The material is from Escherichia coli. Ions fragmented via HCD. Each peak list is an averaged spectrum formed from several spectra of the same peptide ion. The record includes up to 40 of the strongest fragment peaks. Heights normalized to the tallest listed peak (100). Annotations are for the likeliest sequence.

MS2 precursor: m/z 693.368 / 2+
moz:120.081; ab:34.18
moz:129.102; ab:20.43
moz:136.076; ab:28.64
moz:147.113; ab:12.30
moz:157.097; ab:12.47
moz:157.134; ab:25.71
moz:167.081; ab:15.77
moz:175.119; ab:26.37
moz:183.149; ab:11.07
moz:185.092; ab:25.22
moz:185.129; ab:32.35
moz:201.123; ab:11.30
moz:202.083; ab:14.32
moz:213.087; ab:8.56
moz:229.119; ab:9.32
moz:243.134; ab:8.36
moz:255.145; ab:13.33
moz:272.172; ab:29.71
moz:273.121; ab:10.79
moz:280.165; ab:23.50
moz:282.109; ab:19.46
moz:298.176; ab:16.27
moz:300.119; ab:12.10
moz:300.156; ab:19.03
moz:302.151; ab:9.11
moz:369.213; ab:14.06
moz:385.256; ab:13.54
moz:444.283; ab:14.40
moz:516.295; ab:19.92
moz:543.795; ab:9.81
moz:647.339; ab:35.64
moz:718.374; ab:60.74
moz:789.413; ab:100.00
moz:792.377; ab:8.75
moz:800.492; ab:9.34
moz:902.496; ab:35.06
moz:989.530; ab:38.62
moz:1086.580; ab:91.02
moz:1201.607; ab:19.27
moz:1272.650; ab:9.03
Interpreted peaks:
175.119  y1+ +R
272.172  y2+ +P
385.256  y3+ +L
516.295  y4+ +M
647.339  y5+ +M
718.374  y6+ +A
789.413  y7+ +A
902.496  y8+ +L
989.530  y9+ +S
1086.580  y10+ +P
543.795  y10++
1201.607  y11+ +D
1272.650  y12+ +A
185.129  b2+ +IA
300.156  b3+ +D
255.145  y2-NH3+
157.134  a2+
157.097  internal PS-CO
167.081  internal PS-H2O
185.092  internal PS
201.123  internal SL
213.087  internal DP
280.165  internal PSL-H2O
282.109  internal DPS-H2O
298.176  internal PSL
300.119  internal DPS
369.213  internal PSLA
Best hit: IADPSLAAMMLPR
Confidence in the match: secure, 99%
Monoisotopic mass: 1384.7207 Da
Matched intensity: 79%
Bonds covered: 12 of 12